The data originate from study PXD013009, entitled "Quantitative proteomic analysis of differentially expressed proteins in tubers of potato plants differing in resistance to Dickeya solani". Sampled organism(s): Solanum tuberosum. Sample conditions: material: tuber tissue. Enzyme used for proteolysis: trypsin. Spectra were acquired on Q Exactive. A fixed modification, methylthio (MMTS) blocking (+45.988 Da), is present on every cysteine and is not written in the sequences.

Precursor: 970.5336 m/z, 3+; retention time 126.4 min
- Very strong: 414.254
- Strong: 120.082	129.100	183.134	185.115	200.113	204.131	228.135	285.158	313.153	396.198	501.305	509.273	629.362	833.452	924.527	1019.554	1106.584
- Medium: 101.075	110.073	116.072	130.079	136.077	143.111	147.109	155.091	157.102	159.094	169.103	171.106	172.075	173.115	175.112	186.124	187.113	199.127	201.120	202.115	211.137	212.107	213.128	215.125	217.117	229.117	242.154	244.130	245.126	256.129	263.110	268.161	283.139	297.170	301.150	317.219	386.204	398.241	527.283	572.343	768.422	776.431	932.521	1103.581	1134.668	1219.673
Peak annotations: 317.22 (y3 +LGK); 501.31 (y5 +SP); 572.34 (y6 +A); 629.36 (y7 +G); 776.43 (y8 +F); 833.45 (y9 +G); 932.52 (y10 +V); 1019.55 (y11 +S); 1106.58 (y12 +S); 1219.67 (y13 +L); 313.15 (b3 +[+42.0106]-AAQ); 527.28 (b5 +TL); 768.42 (b7 +QL); 924.53 (b8 +R); 1134.67 (b10 +PL); 186.12 (y2-H2O); 199.13 (y4-NH3++); 242.15 (y5-H2O++); 509.27 (b5-H2O); 285.16 (a3); 244.13 (int SVG); 256.13 (int ASP); 283.14 (int AQT-H2O); 301.15 (int AQT); 386.20 (int LGNT); 398.24 (int GLNL); 120.08 (F immonium)
Hits:
1. [+42.0106]-AAQTLQLRPLGNTGLNLSSVGFGASPLGK (secure)
Mods: acetylation on the N-terminus; Formula: C128H213N37O40; Calculated mass: 2908.5771 Da; Error: +0.7 ppm; Intensity explained: 42%; Bond coverage: 15 of 28; Measured neutral mass: 2908.579 Da; Order not fixed by the main ion series: A1-Q3, T4-L5, Q6-L7, P9-L10, G11-N16, S25-P26, L27-K29